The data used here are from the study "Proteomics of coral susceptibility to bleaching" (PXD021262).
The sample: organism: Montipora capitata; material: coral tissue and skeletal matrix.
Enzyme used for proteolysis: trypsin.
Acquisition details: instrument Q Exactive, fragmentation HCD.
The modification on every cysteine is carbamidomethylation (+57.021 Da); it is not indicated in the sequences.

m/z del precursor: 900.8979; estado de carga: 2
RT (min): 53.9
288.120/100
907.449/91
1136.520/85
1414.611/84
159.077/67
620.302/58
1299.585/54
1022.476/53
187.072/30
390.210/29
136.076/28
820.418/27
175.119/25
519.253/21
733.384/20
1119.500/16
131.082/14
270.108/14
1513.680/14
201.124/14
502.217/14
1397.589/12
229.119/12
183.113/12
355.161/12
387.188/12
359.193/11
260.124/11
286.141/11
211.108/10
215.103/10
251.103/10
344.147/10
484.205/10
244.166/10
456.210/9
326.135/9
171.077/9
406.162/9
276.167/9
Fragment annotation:
  131.082 a2
  136.076 imm. Y
  159.077 b2
  175.119 y1
  183.113 int SI-H2O
  187.072 int GE
  201.124 int SI
  211.108 int EV-H2O
  215.103 int VD
  229.119 int EV
  260.124 a3
  270.108 b3-H2O
  276.167 y2
  286.141 int GEV
  288.120 b3
  326.135 int EVD-H2O
  344.147 int EVD
  359.193 a4
  387.188 b4
  390.210 y3
  484.205 b5-H2O
  502.217 b5
  519.253 y4
  620.302 y5
  733.384 y6
  820.418 y7
  907.449 y8
  1022.476 y9
  1119.500 y10-NH3
  1136.520 y10
  1299.585 y11
  1397.589 y12-NH3
  1414.611 y12
  1513.680 y13
Top hit: TGEVDYNDSSITENTR
Certainty: confident
Mods: none
Formula: C72H113N21O33
Bond coverage: 14 of 15
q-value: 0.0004
Measured neutral mass: 1799.781 Da
Residues whose order the peaks leave open: T1-G2